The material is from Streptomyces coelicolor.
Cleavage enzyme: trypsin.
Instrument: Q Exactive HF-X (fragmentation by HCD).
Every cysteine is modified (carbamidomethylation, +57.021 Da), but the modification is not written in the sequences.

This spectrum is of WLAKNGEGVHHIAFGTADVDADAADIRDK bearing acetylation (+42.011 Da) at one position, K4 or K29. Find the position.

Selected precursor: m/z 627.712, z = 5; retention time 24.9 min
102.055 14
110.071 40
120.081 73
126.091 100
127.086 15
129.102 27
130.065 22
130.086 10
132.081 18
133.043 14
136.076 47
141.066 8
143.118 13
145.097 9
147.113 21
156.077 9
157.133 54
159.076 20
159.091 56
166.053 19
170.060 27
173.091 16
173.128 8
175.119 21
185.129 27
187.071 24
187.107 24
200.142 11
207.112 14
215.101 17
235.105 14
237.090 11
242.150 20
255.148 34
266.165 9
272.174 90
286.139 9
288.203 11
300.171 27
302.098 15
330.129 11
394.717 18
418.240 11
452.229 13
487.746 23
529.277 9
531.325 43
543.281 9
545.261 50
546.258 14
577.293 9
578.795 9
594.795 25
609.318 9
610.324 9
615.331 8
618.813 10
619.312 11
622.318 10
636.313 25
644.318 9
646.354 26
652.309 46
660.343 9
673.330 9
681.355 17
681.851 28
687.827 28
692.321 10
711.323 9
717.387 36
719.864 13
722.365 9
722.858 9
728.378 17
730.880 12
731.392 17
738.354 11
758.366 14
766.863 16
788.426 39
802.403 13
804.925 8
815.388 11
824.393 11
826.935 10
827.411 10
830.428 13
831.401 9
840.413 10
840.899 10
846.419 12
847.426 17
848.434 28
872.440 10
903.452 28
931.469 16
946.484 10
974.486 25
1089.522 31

The modification lies on K4, hence WLAK[Acetyl]NGEGVHHIAFGTADVDADAADIRDK. Ion evidence (y4 at 531.325, y10++ at 545.261 and y12++ at 652.309) fits K4, not K29.

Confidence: near certain
Fragment assignments: 102.06 imm. E, 110.07 imm. H, 120.08 imm. F, 126.09 imm. K(ac)-NH3, 129.10 y1-H2O, 130.09 y1-NH3, 141.07 internal GT-H2O, 143.12 imm. K(ac), 145.10 internal TA-CO, 147.11 y1, 157.13 internal LA-CO, 159.08 internal GT, 159.09 imm. W, 173.09 internal TA, 185.13 internal LA, 187.07 internal GE, 187.11 internal DV-CO, 215.10 internal DV, 242.15 internal AK[Acetyl], 266.17 y4++, 272.17 a2, 286.14 internal EGV, 300.17 b2, 302.10 internal DAD, 330.13 internal DVD, 394.72 y7++, 418.24 y3, 452.23 y8++, 487.75 y9++, 531.33 y4, 545.26 y10++, 594.80 y11++, 636.31 b11++, 646.35 y5, 652.31 y12++, 687.83 y13++, 717.39 y6, 719.86 b13-NH3++, 728.38 b13++, 738.35 y14++, 766.86 y15++, 788.43 y7, 824.39 b7-NH3, 830.43 b15++, 872.44 b16-NH3++, 903.45 y8, 974.49 y9, 1089.52 y10